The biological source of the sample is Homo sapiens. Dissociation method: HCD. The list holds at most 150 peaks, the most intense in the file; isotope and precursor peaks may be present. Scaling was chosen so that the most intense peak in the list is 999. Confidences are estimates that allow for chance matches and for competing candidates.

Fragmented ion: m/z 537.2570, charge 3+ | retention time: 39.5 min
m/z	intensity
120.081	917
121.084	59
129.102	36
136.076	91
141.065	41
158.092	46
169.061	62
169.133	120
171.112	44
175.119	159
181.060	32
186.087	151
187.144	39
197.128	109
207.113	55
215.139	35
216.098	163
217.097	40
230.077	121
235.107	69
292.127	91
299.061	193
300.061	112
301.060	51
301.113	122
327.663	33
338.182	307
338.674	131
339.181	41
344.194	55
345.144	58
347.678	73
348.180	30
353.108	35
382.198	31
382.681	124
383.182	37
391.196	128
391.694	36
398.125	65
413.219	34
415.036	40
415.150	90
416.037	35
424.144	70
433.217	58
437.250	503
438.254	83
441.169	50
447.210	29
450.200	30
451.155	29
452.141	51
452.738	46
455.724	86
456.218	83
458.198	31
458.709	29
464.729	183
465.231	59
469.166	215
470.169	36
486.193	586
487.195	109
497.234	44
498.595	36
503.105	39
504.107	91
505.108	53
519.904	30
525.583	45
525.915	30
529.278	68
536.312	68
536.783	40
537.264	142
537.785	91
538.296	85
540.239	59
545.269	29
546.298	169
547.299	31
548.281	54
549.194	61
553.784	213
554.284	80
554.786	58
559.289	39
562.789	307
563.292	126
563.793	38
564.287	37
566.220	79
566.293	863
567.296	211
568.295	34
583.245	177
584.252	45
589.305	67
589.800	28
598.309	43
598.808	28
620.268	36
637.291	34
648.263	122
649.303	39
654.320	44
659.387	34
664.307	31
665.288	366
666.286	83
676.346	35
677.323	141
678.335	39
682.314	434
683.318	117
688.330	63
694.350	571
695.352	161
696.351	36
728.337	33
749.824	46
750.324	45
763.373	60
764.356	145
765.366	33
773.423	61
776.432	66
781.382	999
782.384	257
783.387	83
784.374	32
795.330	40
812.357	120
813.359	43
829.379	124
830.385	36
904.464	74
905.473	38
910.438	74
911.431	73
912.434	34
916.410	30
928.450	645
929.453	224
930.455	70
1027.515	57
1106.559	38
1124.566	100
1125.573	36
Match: ANDNAPVFSQEVYR, probability 99%
Molecular formula: C70H104N20O24
Precursor error: -2.5 ppm
Intensity explained: 78%
Bonds covered: 12 of 13
From protein: Protocadherin gamma-B1 (PCDHGB1, Q9Y5G3)
Residues the ladder does not order: A1-N2
Annotated peaks: y1 at 175.119, y2 at 338.182, y3 at 437.250, y4 at 566.293, y5 at 694.350, y5++ at 347.678, y6 at 781.382, y6++ at 391.196, y7 at 928.450, y7++ at 464.729, y8 at 1027.515, y9 at 1124.566, y9++ at 562.789, y10++ at 598.309, b2 at 186.087, b3 at 301.113, b5 at 486.193, b6 at 583.245, b7 at 682.314, b8 at 829.379, b9 at 916.410, y4-H2O at 548.281, y5-H2O at 676.346, y5-NH3 at 677.323, y5-H2O++ at 338.674, y6-H2O at 763.373, y6-NH3 at 764.356, y6-NH3++ at 382.681, y7-H2O at 910.438, y7-H2O++ at 455.724, y7-NH3++ at 456.218, y9-H2O at 1106.559, y9-H2O++ at 553.784, y10-H2O++ at 589.305, b2-NH3 at 169.061, b5-NH3 at 469.166, b6-NH3 at 566.220, b7-H2O at 664.307, b7-NH3 at 665.288, b8-NH3 at 812.357, a2 at 158.092, a5 at 458.198, a7 at 654.320, internal PV-CO at 169.133, internal PV at 197.128, internal FS-CO at 207.113, internal SQ at 216.098, internal FS-H2O at 217.097, internal ND at 230.077, internal FS at 235.107, internal PVF at 344.194, internal PVFSQ at 559.289, internal PVFSQE at 688.330, F immonium at 120.081, Y immonium at 136.076, F immonium isotope at 121.084, y5++ isotope at 348.180, y6-NH3++ isotope at 383.182, y6++ isotope at 391.694, y3 isotope at 438.254, y7++ isotope at 465.231, b5-NH3 isotope at 470.169, b5 isotope at 487.195, y9-H2O++ isotope at 554.284, y9-H2O++ 2nd isotope at 554.786, y9++ isotope at 563.292, y9++ 2nd isotope at 563.793, y4 isotope at 567.296, y4 2nd isotope at 568.295, b6 isotope at 584.252, y10++ isotope at 598.808, b7-NH3 isotope at 666.286, b7 isotope at 683.318, y5 isotope at 695.352, y5 2nd isotope at 696.351, y6-NH3 isotope at 765.366, y6 isotope at 782.384, y6 2nd isotope at 783.387, b8-NH3 isotope at 813.359, b8 isotope at 830.385, y7 isotope at 929.453, y7 2nd isotope at 930.455, y9 isotope at 1125.573